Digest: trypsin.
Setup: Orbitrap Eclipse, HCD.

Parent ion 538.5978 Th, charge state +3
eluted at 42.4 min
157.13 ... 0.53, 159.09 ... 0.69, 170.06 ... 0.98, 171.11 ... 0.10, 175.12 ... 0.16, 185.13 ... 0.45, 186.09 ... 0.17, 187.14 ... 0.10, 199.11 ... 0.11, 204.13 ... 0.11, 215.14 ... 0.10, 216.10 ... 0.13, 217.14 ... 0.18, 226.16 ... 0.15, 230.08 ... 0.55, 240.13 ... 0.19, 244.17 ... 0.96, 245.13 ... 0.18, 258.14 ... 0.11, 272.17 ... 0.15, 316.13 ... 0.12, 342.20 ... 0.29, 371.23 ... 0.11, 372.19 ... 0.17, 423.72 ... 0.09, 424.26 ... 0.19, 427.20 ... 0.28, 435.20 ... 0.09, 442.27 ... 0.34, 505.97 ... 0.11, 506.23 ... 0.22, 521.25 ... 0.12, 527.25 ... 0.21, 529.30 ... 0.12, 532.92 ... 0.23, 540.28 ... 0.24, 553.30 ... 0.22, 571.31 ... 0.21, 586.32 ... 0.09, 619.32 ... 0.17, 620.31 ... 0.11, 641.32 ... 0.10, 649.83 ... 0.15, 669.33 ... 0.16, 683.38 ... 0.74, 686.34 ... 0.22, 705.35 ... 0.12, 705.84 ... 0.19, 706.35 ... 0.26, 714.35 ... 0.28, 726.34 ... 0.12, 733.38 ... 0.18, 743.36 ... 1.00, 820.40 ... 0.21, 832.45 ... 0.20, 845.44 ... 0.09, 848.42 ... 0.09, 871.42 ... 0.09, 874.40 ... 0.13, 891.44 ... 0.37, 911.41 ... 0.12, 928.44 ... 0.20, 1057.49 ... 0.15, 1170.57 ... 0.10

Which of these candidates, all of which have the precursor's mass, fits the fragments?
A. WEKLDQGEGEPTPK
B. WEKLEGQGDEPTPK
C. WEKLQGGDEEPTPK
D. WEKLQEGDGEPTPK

Answer: B (WEKLEGQGDEPTPK). Matches among the b and y ions: 8 for A, 13 for B, 8 for C and 11 for D.

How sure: 0.99
Assigned peaks: {"743.36": "y7", "244.17": "y2", "159.09": "imm. W", "442.27": "y4", "714.35": "y13++", "427.20": "b3-NH3", "540.28": "b4-NH3", "532.92": "precursor-NH3+++", "553.30": "y5-H2O", "686.34": "b5", "571.31": "y5", "928.44": "b8", "424.26": "y4-H2O", "240.13": "EK-H2O internal", "705.84": "y13-NH3++", "186.09": "GQ internal", "372.19": "b6++", "669.33": "b5-NH3", "1057.49": "y10", "649.83": "y12++", "226.16": "y2-H2O", "705.35": "y13-H2O++", "911.41": "y9-NH3", "316.13": "b2", "726.34": "b6-NH3", "371.23": "EKL internal", "258.14": "EK internal", "199.11": "PT internal", "641.32": "y12-NH3++", "171.11": "PT-CO internal", "1170.57": "y11", "871.42": "b7"}